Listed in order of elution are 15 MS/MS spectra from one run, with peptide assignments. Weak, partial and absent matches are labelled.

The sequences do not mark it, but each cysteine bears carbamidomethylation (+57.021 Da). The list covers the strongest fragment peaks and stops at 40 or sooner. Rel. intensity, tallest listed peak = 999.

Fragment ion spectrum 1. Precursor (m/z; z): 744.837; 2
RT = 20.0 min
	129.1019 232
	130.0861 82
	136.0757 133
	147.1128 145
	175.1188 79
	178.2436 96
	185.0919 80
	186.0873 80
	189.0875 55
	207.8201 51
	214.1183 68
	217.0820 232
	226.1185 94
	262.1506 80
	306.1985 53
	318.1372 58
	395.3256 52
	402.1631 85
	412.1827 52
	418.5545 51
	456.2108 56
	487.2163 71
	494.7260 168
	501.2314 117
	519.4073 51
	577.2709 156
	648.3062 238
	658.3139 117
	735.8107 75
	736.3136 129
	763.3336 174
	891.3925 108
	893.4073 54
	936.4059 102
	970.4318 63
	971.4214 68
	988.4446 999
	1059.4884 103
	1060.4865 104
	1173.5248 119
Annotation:
y1 175.12
y2 262.15
y5 577.27
y6 648.31
y7 763.33
y8 891.39
y9 988.44
y9^2+ 494.73
y10 1059.49
y11 1173.52
b2 217.08
b5 501.23
y9-H2O 970.43
y9-NH3 971.42
b4-H2O 412.18
a2 189.09
internal NA 186.09
internal VN 214.12
internal PQ 226.12
internal QDAS 402.16
y10 13C 1060.49
Shortlist:
- TDVNAPQDASNNSR - confident, 99%
Calculated mass: 1487.6601 Da
Observed mass: 1487.659 Da

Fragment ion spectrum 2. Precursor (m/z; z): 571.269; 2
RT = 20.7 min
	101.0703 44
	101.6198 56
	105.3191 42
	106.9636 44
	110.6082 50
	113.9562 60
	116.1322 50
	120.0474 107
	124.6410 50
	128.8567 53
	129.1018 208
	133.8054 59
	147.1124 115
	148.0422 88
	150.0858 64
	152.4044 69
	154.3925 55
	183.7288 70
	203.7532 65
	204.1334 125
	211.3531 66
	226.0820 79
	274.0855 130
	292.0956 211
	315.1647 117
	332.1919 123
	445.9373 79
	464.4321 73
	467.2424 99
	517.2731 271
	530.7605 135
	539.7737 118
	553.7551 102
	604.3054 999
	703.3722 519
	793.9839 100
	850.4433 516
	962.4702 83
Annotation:
y1 147.11
y2 204.13
y3 332.19
y5 517.27
y6 604.31
y7 703.37
y8 850.44
b3 292.10
y1-H2O 129.10
y3-NH3 315.16
b3-H2O 274.09
Imm-Q 101.07
Shortlist:
- GSM(ox)FVSGQQGK - confident, 99%
Calculated mass: 1140.5234 Da
Observed mass: 1140.523 Da

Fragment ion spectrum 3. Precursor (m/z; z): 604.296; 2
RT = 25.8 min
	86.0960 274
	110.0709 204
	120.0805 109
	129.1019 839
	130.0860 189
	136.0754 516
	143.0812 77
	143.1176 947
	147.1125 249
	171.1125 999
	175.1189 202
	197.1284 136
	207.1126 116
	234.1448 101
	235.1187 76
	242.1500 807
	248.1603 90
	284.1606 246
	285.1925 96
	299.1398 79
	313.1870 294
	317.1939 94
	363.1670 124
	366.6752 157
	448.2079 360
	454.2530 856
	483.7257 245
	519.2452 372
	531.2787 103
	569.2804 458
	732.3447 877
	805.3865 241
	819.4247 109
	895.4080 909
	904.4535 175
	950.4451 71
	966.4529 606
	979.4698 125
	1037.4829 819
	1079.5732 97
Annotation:
y1 175.12
y3 317.19
y4 454.25
y5 569.28
y6 732.34
y6^2+ 366.68
y7 895.41
y7^2+ 448.21
y8 966.45
y8^2+ 483.73
y9 1037.48
y9^2+ 519.25
b2 171.11
b3 242.15
b4 313.19
a2 143.12
a4 285.19
internal AA 143.08
Imm-L/I 86.10
Imm-H 110.07
Imm-Y 136.08
Shortlist:
- GIAAYYDHAAR - confident, 99%
Calculated mass: 1206.5782 Da
Source protein: Hydroxylamine reductase (hcp, A0A2M8TTF5)
Observed mass: 1206.577 Da

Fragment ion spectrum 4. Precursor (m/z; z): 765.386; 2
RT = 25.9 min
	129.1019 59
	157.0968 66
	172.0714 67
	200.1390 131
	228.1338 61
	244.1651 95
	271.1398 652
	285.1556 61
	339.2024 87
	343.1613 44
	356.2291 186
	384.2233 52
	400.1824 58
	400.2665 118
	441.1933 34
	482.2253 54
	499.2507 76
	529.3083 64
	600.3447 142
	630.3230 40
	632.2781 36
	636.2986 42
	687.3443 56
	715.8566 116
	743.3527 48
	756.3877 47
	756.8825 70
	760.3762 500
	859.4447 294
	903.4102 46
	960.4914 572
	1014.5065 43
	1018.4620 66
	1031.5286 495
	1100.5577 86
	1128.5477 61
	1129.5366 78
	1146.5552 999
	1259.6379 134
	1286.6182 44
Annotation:
y2 244.17
y3 400.27
y4 529.31
y5 600.34
y6 760.38
y7 859.44
y8 960.49
y9 1031.53
y10 1146.56
y11 1259.64
y11^2+ 630.32
y12^2+ 687.34
y13^2+ 715.86
b2 157.10
b3 271.14
b4 384.22
b5 499.25
b12 1286.62
y6-NH3 743.35
y9-NH3 1014.51
y10-H2O 1128.55
y10-NH3 1129.54
b5-NH3 482.23
a2 129.10
a4 356.23
p-H2O^2+ 756.39
p-NH3^2+ 756.88
internal GN 172.07
internal NI-CO 200.14
internal NI 228.13
internal GNI 285.16
internal NID 343.16
internal GNID 400.18
Shortlist:
- VGNIDATVCAERPK - probable, 90%
Calculated mass: 1528.7668 Da
Source protein: 2-C-methyl-D-erythritol 2,4-cyclodiphosphate synthase (ispF, A0A1P8JMJ6)
Observed mass: 1528.757 Da

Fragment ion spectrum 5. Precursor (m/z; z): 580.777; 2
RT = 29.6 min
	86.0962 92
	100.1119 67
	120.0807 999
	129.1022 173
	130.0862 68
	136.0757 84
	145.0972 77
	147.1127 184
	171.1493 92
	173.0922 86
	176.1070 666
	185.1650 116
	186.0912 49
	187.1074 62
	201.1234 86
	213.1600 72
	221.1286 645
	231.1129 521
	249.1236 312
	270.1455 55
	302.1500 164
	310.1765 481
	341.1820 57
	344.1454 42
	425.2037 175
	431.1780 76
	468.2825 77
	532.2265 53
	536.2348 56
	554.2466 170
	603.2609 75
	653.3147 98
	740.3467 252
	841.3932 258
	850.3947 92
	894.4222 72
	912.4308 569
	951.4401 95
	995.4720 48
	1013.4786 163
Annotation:
y1 147.11
y2 310.18
y3 425.20
y4 554.25
y5 653.31
y6 740.35
y7 841.39
y8 912.43
y9 1013.48
b2 249.12
y1-H2O 129.10
y1-NH3 130.09
y4-H2O 536.23
y8-H2O 894.42
y9-H2O 995.47
b2-H2O 231.11
b3-H2O 302.15
a2 221.13
internal TA-CO 145.10
internal TA 173.09
internal SV 187.11
internal VED 344.15
internal SVED 431.18
Imm-F 120.08
Imm-Y 136.08
Shortlist:
- FTATSVEDYK - confident, 99%
Calculated mass: 1159.5397 Da
Observed mass: 1159.539 Da

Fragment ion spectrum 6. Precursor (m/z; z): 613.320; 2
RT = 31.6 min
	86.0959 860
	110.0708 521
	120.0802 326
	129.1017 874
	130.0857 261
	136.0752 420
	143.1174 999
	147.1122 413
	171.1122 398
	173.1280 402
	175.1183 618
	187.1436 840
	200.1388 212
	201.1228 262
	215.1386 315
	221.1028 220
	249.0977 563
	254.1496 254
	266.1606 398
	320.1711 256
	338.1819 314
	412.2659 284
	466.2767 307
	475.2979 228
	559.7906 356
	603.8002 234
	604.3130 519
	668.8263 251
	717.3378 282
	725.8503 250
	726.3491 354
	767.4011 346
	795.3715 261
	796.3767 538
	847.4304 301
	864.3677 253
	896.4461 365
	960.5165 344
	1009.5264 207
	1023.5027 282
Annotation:
y1 147.11
y8 847.43
y9 960.52
y1-H2O 129.10
y1-NH3 130.09
b2-NH3 249.10
p-H2O^2+ 604.31
Imm-L/I 86.10
Imm-H 110.07
Shortlist:
- QHLCDALAGLK - probable, 90%
Calculated mass: 1224.6285 Da
Source protein: 2-amino-3-ketobutyrate coenzyme A ligase (kbl, A0A2G9II59)
Observed mass: 1224.625 Da

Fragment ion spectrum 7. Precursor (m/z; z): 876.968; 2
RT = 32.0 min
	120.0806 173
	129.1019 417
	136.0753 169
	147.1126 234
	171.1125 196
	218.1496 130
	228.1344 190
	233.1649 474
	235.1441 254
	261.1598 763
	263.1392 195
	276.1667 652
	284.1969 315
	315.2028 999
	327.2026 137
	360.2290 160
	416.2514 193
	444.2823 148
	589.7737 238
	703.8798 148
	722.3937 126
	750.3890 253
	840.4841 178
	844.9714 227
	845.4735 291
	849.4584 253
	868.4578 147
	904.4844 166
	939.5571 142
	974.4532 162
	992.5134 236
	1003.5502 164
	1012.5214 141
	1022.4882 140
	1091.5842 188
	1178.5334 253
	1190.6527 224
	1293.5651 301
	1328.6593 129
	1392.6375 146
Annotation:
y1 147.11
y2 218.15
y3 315.20
y4 416.25
b2 171.11
b3 284.20
b10 992.51
b11 1091.58
b12 1190.65
y1-H2O 129.10
p-CH4SO^2+ 844.97
p-NH3^2+ 868.46
p-CH4SO^2+ 13C 845.47
Shortlist:
- GLLATGNHVEVVM(ox)TPAK - confident, 99%
Calculated mass: 1751.9240 Da
Observed mass: 1751.921 Da
Probably mixed in: LFVVDGFCGTHKDTR [z=2] - b2 261.16, y2 276.17, b3 360.23, y8 974.45, y10 1178.53, y11 1293.57, y12 1392.64

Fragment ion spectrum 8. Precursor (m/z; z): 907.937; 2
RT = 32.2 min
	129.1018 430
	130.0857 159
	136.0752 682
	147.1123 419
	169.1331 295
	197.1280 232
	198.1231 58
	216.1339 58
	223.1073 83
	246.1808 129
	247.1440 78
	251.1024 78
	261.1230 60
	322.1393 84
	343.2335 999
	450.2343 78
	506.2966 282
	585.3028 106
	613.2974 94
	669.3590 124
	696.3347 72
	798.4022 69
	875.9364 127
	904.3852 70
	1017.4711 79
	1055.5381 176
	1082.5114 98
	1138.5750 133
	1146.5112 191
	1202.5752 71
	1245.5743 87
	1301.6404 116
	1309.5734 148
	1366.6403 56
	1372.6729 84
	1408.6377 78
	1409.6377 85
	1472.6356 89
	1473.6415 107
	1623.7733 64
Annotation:
y1 147.11
y2 246.18
y3 343.23
y4 506.30
y5 669.36
y6 798.40
y9 1055.54
y10 1202.58
b2 216.13
b4 450.23
b5 613.30
b8 904.39
b9 1017.47
b10 1146.51
b11 1309.57
b12 1472.64
y1-H2O 129.10
y1-NH3 130.09
y10-CH4SO 1138.58
y11-CH4SO 1301.64
y12-CH4SO 1372.67
b2-H2O 198.12
b6-CH4SO 696.33
b10-CH4SO 1082.51
b11-CH4SO 1245.57
b12-CH4SO 1408.64
a5 585.30
p-CH4SO^2+ 875.94
internal PV-CO 169.13
internal PV 197.13
internal SY-CO 223.11
internal SY 251.10
internal YP 261.12
internal SYA 322.14
Imm-Y 136.08
b12-CH4SO 13C 1409.64
b12 13C 1473.64
Shortlist:
- KSYAYM(ox)GSIEYYPVK - confident, 99%
Calculated mass: 1813.8597 Da
Observed mass: 1813.859 Da

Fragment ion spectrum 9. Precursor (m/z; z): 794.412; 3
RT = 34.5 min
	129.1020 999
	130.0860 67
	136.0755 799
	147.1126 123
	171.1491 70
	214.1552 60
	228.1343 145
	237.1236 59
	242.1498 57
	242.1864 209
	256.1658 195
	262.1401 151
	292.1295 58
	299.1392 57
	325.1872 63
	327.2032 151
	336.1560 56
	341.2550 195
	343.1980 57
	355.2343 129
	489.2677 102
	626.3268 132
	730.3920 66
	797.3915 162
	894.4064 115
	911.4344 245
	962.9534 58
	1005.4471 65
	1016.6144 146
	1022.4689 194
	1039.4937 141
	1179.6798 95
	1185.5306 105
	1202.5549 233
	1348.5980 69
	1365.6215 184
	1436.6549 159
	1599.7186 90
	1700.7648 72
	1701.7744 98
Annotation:
y1 147.11
y2 262.14
y4 489.27
y5 626.33
y7 797.39
y8 911.43
y9 1039.49
y10 1202.55
y11 1365.62
y12 1436.65
y13 1599.72
y14 1700.76
b2 242.19
b3 341.26
b9 1016.61
b10 1179.68
y1-H2O 129.10
y1-NH3 130.09
y8-NH3 894.41
y9-NH3 1022.47
y10-NH3 1185.53
y11-NH3 1348.60
y16-NH3^2+ 962.95
internal QL-CO 214.16
internal VQ 228.13
internal QL 242.15
internal YQ 292.13
internal QLT-H2O 325.19
internal VVQ 327.20
internal TYA 336.16
internal QLT 343.20
Imm-Y 136.08
y14 13C 1701.77
Shortlist:
- IKVVQLTYAYYQNGNHNIDK - confident, 99%
Calculated mass: 2380.2175 Da
Observed mass: 2380.214 Da

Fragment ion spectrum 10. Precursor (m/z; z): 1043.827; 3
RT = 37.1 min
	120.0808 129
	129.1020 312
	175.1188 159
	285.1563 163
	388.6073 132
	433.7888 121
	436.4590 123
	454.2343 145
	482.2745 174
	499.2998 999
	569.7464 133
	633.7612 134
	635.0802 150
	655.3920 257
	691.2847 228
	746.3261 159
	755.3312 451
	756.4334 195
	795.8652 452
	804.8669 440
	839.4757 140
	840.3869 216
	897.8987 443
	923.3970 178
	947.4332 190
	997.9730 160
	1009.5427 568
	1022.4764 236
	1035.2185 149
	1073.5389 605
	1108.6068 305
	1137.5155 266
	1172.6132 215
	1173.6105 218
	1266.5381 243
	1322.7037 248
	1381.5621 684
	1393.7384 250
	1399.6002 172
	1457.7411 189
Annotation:
y1 175.12
y4 499.30
y6 655.39
y7 756.43
b8 923.40
b9 1022.48
b11 1266.54
b12 1381.56
b12^2+ 691.28
b13^2+ 755.33
b14^2+ 804.87
b15^2+ 840.39
b16^2+ 897.90
b17^2+ 947.43
y4-NH3 482.27
y8-CH4SO 839.48
y10-CH4SO 1073.54
y11-CH4SO 1172.61
y14-CH4SO 1457.74
b13-H2O^2+ 746.33
b14-H2O^2+ 795.87
y11-CH4SO 13C 1173.61
Shortlist:
- GDDHNRVEVDEDKVADVVSM(ox)M(ox)TGVPVQR - probable, 90%
Calculated mass: 3128.4503 Da
Observed mass: 3128.459 Da

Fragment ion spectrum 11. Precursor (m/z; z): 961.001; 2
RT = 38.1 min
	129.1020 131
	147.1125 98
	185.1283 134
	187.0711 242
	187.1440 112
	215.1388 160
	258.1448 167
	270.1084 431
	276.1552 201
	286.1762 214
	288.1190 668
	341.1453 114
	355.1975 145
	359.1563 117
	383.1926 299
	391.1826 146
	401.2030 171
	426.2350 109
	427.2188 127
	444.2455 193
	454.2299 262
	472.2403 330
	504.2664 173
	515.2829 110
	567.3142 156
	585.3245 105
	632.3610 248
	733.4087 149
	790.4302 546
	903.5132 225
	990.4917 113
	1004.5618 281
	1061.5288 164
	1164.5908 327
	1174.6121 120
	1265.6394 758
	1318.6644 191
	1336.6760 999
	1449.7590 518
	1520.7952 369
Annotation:
y1 147.11
y2 276.16
y3 391.18
y4 504.27
y5 632.36
y6 733.41
y7 790.43
y8 903.51
y9 1004.56
y10 1164.59
y11 1265.64
y12 1336.68
y13 1449.76
y14 1520.80
b2 187.07
b3 288.12
b4 401.20
b5 472.24
b6 585.32
y1-H2O 129.10
y2-H2O 258.14
y12-H2O 1318.66
b3-H2O 270.11
b4-H2O 383.19
b5-H2O 454.23
b6-H2O 567.31
a5 444.25
internal LA 185.13
internal TL-CO 187.14
internal TL 215.14
internal TLA 286.18
Shortlist:
- GETLALATCTLGTKLDEK - confident, 99%
Calculated mass: 1919.9874 Da
Source protein: Polyribonucleotide nucleotidyltransferase (pnp, A0A2G9IGZ6)
Observed mass: 1919.987 Da

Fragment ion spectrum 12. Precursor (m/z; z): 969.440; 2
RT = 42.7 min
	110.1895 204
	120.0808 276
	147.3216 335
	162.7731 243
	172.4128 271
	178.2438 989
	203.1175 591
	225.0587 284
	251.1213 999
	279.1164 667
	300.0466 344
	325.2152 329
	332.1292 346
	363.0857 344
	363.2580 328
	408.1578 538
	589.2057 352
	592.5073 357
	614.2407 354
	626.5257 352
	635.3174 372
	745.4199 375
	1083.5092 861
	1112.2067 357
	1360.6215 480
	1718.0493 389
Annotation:
y5 635.32
y9 1083.51
y11 1360.62
b2 279.12
b3 408.16
a2 251.12
internal MEA 332.13
Imm-F 120.08
Shortlist:
- FMEAVNYGYIDNYNPK - probable, 90%
Calculated mass: 1936.8665 Da
Observed mass: 1936.865 Da

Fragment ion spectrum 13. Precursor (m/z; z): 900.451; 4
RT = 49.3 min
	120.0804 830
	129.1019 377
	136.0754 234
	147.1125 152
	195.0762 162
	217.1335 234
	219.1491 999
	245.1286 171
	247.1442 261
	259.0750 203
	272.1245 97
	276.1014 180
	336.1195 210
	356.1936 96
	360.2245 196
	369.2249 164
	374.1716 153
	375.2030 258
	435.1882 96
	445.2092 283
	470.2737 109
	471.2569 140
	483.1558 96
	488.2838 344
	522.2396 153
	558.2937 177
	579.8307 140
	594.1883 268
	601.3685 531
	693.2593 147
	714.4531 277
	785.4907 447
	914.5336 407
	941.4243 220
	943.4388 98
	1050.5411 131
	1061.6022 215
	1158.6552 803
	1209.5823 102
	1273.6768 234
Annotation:
y1 147.11
y3 360.22
y4 488.28
y5 601.37
y6 714.45
y7 785.49
y8 914.53
y9 1061.60
y10 1158.66
y10^2+ 579.83
y11 1273.68
b2 247.14
b3 375.20
b4 522.24
y1-H2O 129.10
y4-H2O 470.27
y4-NH3 471.26
a2 219.15
internal PF-CO 217.13
internal PF 245.13
internal GDV 272.12
internal QM(ox) 276.10
internal YGD 336.12
internal IQN 356.19
internal PFE 374.17
internal YGDV 435.19
internal PFEA 445.21
internal M(ox)YGD 483.16
internal PFEAI 558.29
Imm-F 120.08
Imm-Y 136.08
Shortlist:
- FVQM(ox)YGDVVLGM(ox)KPENKEDIDPFEAIIQNVK - probable, 90%
Calculated mass: 3597.7735 Da
Observed mass: 3597.775 Da

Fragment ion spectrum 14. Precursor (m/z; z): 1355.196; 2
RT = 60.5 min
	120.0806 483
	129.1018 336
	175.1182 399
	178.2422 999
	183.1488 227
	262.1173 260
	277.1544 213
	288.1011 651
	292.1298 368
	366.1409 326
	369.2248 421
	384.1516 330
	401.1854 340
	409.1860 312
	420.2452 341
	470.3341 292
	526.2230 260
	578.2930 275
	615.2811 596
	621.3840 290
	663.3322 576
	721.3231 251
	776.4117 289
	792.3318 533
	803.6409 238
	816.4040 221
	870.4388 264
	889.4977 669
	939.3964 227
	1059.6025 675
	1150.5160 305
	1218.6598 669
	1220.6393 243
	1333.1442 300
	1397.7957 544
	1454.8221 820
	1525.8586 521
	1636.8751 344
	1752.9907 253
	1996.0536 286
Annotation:
y4 420.25
y6 663.33
y7 776.41
y8 889.50
y10 1059.60
y13 1397.80
y14 1454.82
y15 1525.86
y17 1752.99
y1-H2O 129.10
y16-NH3 1636.88
b4-H2O 384.15
b7-H2O 792.33
b8-H2O 939.40
internal FN 262.12
internal SGF 292.13
internal FNF 409.19
Imm-F 120.08
Shortlist:
- EQSGFNFFVQAGPQIGILLNETTAK - probable, 90%
Calculated mass: 2708.3810 Da
Observed mass: 2708.377 Da

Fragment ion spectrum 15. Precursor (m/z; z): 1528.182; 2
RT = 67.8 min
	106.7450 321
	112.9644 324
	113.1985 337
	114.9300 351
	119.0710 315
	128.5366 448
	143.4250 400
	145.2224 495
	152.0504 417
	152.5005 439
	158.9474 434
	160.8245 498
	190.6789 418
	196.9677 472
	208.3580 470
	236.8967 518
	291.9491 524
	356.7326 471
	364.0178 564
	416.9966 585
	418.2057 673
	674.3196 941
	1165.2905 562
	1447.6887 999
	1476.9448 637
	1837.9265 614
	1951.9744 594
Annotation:
y3 418.21
y6 674.32
y13 1447.69
Shortlist:
- DNEVNDM(ox)MATMNLIQQGFAEINAAENR - unlikely, 20%
- DNEVNDMM(ox)ATMNLIQQGFAEINAAENR - unlikely, 20%
- DNEVNDMMATM(ox)NLIQQGFAEINAAENR - unlikely, 15%
The doubt is over which residue is modified.
Observed mass: 3054.349 Da

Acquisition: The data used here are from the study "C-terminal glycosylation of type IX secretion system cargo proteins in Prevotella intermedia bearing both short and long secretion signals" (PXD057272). Source species: Prevotella intermedia ATCC 25611 = DSM 20706. Sample conditions: strain: ATCC 25611; medium: brain-heart infusion and tryptic soy broth with hemin, vitamin K and cysteine; time: 24 h growth. Enzyme: trypsin. Instrument of acquisition: Orbitrap Fusion Lumos.